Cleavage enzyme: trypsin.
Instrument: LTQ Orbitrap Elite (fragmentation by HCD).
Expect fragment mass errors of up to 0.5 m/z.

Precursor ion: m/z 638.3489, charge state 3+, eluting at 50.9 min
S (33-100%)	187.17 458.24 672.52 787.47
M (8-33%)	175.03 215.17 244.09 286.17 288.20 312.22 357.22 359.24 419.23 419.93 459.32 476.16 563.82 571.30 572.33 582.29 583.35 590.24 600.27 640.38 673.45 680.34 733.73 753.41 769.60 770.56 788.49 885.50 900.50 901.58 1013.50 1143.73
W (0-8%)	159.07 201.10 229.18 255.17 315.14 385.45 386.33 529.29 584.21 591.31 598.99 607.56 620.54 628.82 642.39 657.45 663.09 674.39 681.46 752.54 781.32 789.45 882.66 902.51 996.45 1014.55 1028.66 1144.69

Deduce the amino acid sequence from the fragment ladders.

Precursor: m/z 638.3489; charge: 3+; neutral mass: 1912.025 Da.

y ions read from the C-terminal end; the starting point is water plus a proton (19.018):
y1 175.03: +156.01 = R
y2 288.20: +113.17 = L/I
y3 359.24: +71.04 = A
y4 458.24: +99.00 = V
y5 571.30: +113.06 = L/I
y6 672.52: +101.22 = T
y7 787.47: +114.95 = D
y8 900.50: +113.03 = L/I
y9 1028.66: +128.16 = K/Q
y10 1143.73: +115.07 = D
Spacing between the final y ion and MH+: 769.30 = a gap, not read here

b ladder, read from the N-terminal end, beginning with a proton (1.007):
b2 215.17: +214.16 = tentatively D + V, or L/I + T, order unknown
b3 286.17: +71.00 = A
b5 529.29: +243.12 = tentatively D + K/Q, or E + N, or G + W, or R + S, order unknown
b6 600.27: +70.98 = A
b(n) 885.50: +285.23 = tentatively E + R, or V + W, order unknown
b(n) 1013.50: +128.00 = K/Q

b 600.27 plus y 1143.73 differs from the neutral mass plus two protons by 170.04 = tentatively A + V, or G + L/I, order unknown

So far the sequence reads <gap 214.16>A<gap 243.12>A<gap 170.04>D(K/Q)LDTLVALR, with masses in place of the unread parts. Any L could be I.

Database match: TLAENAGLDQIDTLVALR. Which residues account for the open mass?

- TL: calculated 214.132, observed 214.16
- EN: calculated 243.086, observed 243.12
- GL: calculated 170.106, observed 170.04
Its calculated mass is 1912.027 Da, and the precursor gives 1912.025.

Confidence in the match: secure, 99%
What each peak is: 175.03 = y1, 288.20 = y2, 359.24 = y3, 458.24 = y4, 571.30 = y5, 672.52 = y6, 787.47 = y7, 900.50 = y8, 1028.66 = y9, 1143.73 = y10, 628.82 = y11++, 215.17 = b2, 286.17 = b3, 529.29 = b5, 600.27 = b6, 885.50 = b9, 1013.50 = b10, 582.29 = b6-H2O, 640.38 = b7-NH3, 753.41 = b8-NH3, 996.45 = b10-NH3, 187.17 = a2, 459.32 = y4 iso1, 673.45 = y6 iso1, 788.49 = y7 iso1, 901.58 = y8 iso1, 1014.55 = b10 iso1, 1144.69 = y10 iso1